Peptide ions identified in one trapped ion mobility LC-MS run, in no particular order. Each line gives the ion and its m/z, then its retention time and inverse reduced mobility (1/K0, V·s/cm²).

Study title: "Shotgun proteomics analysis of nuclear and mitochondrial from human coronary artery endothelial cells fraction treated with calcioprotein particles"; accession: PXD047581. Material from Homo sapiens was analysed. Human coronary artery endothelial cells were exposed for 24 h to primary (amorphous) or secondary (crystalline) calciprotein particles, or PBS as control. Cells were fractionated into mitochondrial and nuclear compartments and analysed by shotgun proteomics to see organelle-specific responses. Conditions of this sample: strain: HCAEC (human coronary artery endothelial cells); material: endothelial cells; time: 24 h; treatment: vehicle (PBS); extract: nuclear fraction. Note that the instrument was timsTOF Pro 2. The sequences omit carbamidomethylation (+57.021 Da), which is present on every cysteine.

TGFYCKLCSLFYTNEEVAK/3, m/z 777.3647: 41.3 min, 1/K0 1.019
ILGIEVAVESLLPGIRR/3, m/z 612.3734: 51.6 min, 1/K0 0.913
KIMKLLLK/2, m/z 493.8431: 14.4 min, 1/K0 0.849
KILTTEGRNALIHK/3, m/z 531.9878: 10.4 min, 1/K0 0.828
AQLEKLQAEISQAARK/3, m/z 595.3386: 22.4 min, 1/K0 0.879
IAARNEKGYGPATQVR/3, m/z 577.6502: 8.6 min, 1/K0 0.861
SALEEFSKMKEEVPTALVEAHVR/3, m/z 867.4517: 38.8 min, 1/K0 1.104
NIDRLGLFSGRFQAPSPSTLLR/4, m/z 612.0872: 43.5 min, 1/K0 0.901
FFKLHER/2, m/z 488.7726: 9.8 min, 1/K0 0.858
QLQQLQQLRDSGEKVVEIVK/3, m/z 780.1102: 35.6 min, 1/K0 1.030
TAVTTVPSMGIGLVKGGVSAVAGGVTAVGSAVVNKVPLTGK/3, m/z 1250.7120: 51.4 min, 1/K0 1.486
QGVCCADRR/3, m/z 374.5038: 6.6 min, 1/K0 0.692
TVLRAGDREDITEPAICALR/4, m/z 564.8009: 27.3 min, 1/K0 0.866
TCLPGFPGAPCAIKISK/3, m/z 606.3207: 34.7 min, 1/K0 0.934
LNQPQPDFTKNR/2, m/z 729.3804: 12.3 min, 1/K0 0.987
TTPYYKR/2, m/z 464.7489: 7.3 min, 1/K0 0.821
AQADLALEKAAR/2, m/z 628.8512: 12.7 min, 1/K0 0.947
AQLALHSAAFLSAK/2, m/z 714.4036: 26.1 min, 1/K0 1.001
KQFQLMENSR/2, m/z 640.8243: 12.6 min, 1/K0 0.912
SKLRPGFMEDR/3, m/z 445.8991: 10.9 min, 1/K0 0.775
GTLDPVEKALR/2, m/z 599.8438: 21.8 min, 1/K0 0.961
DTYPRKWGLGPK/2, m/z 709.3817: 15.3 min, 1/K0 0.998
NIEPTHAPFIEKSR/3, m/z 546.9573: 15.7 min, 1/K0 0.818
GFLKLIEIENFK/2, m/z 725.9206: 42.8 min, 1/K0 1.026
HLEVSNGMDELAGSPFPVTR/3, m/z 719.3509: 36.6 min, 1/K0 0.894
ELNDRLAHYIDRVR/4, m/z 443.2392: 22.1 min, 1/K0 0.754
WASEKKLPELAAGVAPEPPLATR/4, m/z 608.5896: 33.4 min, 1/K0 0.947
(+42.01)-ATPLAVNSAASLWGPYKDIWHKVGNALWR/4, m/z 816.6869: 51.5 min, 1/K0 0.958
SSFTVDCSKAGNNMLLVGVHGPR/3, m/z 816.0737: 29.7 min, 1/K0 1.050
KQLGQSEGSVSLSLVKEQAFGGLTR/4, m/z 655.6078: 34.0 min, 1/K0 0.919
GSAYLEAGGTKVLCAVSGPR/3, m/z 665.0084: 28.9 min, 1/K0 0.939
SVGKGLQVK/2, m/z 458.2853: 7.9 min, 1/K0 0.825
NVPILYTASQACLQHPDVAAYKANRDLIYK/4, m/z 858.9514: 36.0 min, 1/K0 1.056
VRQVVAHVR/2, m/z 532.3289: 7.2 min, 1/K0 0.889
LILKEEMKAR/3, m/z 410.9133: 11.4 min, 1/K0 0.779
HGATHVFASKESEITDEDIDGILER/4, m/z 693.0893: 30.5 min, 1/K0 0.950
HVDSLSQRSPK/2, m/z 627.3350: 7.1 min, 1/K0 0.955
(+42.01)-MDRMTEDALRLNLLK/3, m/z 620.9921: 44.7 min, 1/K0 0.873
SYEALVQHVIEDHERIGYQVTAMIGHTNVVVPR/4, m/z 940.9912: 47.2 min, 1/K0 1.126
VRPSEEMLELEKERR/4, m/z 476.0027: 15.8 min, 1/K0 0.769
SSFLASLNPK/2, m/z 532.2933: 28.1 min, 1/K0 0.885
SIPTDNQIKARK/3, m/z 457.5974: 8.1 min, 1/K0 0.731
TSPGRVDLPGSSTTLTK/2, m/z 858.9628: 19.2 min, 1/K0 1.071
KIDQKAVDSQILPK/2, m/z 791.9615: 15.8 min, 1/K0 1.039
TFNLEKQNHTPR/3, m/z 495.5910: 8.9 min, 1/K0 0.804
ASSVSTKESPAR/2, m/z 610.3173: 6.9 min, 1/K0 0.912
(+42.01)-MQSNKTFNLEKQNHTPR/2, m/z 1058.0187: 13.9 min, 1/K0 1.165
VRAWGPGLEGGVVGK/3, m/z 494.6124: 22.7 min, 1/K0 0.771
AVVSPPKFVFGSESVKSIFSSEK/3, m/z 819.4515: 41.6 min, 1/K0 1.069
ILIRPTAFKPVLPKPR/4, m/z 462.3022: 28.0 min, 1/K0 0.832
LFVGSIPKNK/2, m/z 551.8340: 16.0 min, 1/K0 0.926
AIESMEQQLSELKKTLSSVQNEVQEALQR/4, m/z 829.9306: 52.0 min, 1/K0 0.890
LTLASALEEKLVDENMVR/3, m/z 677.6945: 43.5 min, 1/K0 0.919
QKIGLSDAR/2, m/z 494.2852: 8.8 min, 1/K0 0.858
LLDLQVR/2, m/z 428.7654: 25.7 min, 1/K0 0.806
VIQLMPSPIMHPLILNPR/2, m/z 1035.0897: 46.8 min, 1/K0 1.223
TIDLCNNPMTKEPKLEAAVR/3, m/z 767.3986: 28.4 min, 1/K0 1.027
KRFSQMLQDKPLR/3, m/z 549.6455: 12.2 min, 1/K0 0.847
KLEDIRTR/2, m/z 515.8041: 7.6 min, 1/K0 0.861
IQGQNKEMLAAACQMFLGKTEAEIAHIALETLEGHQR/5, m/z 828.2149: 51.4 min, 1/K0 1.016
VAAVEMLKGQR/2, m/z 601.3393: 15.1 min, 1/K0 0.943
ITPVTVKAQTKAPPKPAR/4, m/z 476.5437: 10.3 min, 1/K0 0.811
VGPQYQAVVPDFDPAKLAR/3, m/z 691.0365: 39.8 min, 1/K0 0.968
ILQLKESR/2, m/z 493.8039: 10.6 min, 1/K0 0.871